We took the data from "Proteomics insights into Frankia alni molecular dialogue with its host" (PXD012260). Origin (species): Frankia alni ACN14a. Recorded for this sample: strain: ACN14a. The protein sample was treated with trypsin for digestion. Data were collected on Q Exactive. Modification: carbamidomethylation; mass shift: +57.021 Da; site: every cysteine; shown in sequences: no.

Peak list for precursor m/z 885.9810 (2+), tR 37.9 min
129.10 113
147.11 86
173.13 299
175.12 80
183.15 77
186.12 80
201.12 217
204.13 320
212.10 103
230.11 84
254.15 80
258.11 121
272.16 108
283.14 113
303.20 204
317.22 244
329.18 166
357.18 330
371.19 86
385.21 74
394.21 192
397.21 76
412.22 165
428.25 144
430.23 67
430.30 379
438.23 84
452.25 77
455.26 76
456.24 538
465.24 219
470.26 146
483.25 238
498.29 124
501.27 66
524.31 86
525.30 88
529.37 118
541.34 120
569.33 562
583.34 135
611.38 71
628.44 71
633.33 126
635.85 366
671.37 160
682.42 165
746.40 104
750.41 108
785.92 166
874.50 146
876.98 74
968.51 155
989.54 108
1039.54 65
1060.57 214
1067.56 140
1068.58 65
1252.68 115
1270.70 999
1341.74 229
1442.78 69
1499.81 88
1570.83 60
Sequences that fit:
1. SLAGTAPIADKLNTDVGK (high, 99%)
Modified residues: none; Molecular formula: C76H131N21O27; Monoisotopic mass: 1769.9523 Da; Protein: Lipoprotein (FRAAL1402, Q0RQW2); Taxon: Frankia alni; Neutral mass: 1769.947 Da
Fragment ions: y1-H2O at 129.10, y1 at 147.11, a2 at 173.13, y2-H2O at 186.12, b2 at 201.12, y2 at 204.13, int. AGT-H2O at 212.10, int. AGT at 230.11, b3-H2O at 254.15, b3 at 272.16, y3 at 303.20, b4 at 329.18, int. PIAD at 397.21, b5-H2O at 412.22, int. IADK at 428.25, b5 at 430.23, b6-H2O at 483.25, b6 at 501.27, int. PIADK at 525.30, y6 at 633.33, y12^2+ at 635.85, y13^2+ at 671.37, y7 at 746.40, y15^2+ at 750.41, y16^2+ at 785.92, y8 at 874.50, precursor-H2O^2+ at 876.98, y9 at 989.54, y10 at 1060.57, b13 at 1252.68, y12 at 1270.70, y13 at 1341.74, y14 at 1442.78, y15 at 1499.81, y16 at 1570.83